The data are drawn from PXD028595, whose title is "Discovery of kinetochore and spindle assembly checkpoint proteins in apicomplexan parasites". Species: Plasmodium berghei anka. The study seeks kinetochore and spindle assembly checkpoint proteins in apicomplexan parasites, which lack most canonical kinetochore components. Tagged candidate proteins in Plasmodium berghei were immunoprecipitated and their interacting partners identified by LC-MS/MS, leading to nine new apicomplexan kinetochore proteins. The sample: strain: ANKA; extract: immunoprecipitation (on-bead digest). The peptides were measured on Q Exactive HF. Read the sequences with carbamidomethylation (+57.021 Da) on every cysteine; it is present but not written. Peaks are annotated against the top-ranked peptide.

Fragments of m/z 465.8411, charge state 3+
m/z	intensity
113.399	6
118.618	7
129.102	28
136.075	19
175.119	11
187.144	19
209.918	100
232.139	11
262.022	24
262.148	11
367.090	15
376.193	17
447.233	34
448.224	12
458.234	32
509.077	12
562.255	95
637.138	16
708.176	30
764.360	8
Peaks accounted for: nothing assigned
Best candidate: no reliable match
Measured neutral mass: 1394.501 Da